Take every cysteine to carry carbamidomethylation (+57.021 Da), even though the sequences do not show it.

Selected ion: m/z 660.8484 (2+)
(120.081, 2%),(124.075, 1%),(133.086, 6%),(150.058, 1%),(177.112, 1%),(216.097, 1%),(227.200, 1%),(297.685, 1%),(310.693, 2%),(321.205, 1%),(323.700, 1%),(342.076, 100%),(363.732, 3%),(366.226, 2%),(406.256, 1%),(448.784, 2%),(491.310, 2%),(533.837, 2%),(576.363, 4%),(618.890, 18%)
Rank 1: TNPVVAEIFSLM
Conf.: tentative, 50%
Could also be: none of these, tentative, 50%
Peak annotations: 120.081 = imm(F), 150.058 = y1, 216.097 = b2

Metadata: Sample from Arabidopsis thaliana. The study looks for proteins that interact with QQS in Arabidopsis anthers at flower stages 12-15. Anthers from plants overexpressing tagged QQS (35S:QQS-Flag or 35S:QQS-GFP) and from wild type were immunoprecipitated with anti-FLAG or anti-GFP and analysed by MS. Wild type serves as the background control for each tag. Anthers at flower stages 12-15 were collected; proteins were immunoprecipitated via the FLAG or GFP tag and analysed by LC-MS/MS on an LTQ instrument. Conditions of this sample: material: anthers; time: flower stage 12-15; genotype: QQS overexpression (35S:QQS-Flag); extract: anti-FLAG immunoprecipitation. The protease used was trypsin. These are HCD spectra acquired on LTQ.